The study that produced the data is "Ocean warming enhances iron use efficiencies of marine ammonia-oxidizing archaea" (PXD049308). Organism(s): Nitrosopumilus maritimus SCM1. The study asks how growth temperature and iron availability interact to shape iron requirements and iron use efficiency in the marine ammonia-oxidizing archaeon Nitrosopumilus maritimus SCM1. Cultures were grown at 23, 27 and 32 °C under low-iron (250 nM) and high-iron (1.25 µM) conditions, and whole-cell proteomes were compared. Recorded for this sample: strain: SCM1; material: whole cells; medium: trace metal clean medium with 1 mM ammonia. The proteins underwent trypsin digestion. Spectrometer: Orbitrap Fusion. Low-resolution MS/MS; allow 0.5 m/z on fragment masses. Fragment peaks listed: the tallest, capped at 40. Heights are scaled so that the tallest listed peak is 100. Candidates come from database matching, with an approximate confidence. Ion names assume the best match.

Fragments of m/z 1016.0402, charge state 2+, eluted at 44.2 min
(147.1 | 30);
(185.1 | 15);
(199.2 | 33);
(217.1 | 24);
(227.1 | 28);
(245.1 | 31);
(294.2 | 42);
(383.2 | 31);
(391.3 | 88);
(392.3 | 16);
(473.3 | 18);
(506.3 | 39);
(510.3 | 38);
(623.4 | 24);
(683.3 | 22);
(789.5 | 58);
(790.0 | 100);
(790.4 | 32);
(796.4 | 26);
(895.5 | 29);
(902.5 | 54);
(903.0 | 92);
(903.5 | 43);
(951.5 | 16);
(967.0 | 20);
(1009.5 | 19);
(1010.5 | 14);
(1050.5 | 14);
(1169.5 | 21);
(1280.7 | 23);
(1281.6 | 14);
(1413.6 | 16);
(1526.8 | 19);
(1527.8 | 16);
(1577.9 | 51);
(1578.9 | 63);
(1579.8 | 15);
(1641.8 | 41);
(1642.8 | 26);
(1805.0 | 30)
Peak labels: 147.1 y1 +K, 294.2 y2 +F, 510.3 y4 +SE, 623.4 y5 +I, 951.5 y8 +NTL, 1050.5 y9 +V, 1280.7 y11 +DD, 1577.9 y14 +PSI, 789.5 y14^2, 902.5 y16^2 +PE, 1281.6 y11+i
Best candidate: VKPEPSIDDVNTLISEFK (0.99)
Elemental formula: C91H147N21O31; Calculated mass: 2030.0572 Da; Precursor error: +4.3 ppm; Cleavages seen: 9 of 17; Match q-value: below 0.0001; Organism: Nitrosopumilus maritimus